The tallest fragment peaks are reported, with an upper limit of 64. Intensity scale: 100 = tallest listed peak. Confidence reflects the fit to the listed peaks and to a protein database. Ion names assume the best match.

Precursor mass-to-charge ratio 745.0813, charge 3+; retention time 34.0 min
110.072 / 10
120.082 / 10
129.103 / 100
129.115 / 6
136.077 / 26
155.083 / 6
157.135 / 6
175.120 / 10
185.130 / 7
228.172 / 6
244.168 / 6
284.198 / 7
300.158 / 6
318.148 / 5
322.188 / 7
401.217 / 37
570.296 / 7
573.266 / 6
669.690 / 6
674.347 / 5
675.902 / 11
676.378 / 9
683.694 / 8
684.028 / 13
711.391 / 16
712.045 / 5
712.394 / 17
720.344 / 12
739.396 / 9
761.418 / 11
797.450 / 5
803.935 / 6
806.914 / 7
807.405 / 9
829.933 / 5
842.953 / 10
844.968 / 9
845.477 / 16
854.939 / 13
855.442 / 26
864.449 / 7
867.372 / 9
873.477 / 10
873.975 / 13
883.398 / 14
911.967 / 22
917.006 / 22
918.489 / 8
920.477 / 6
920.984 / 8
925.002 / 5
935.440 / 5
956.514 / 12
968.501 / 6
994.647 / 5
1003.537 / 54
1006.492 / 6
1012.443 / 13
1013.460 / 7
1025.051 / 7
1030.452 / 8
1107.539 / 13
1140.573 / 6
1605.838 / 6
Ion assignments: y_17 2+ (1003.537) | y_3 (401.217) | imm(Y) (136.077) | b_16 2+ (917.006) | y_7 (883.398) | y_8 (1012.443) | y_1 (175.120) | imm(F) (120.082) | b_2 (228.172) | imm(R) (129.115) | y_5 (573.266)
Top candidate: VKPVRPVGLFKEYFGDPER [probable, 90%]
Chemical formula: C105H161N27O27 | Calculated mass: 2232.2055 Da | Backbone bonds with an ion: 6 of 18 | Source protein: AMP-dependent synthetase/ligase (DEACI_2845, A0A8S0WGT2) | Position in protein: 389-407

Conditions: The specimen is from Acididesulfobacillus acetoxydans. Recorded for this sample: strain: DSM 29876; material: cells; medium: anoxic basal medium with glycerol and yeast extract; time: mid-exponential phase; treatment: sulfate as electron acceptor (20 mM sulfate). The protein sample was treated with trypsin for digestion. Spectra were recorded on Orbitrap Exploris 480 using HCD fragmentation.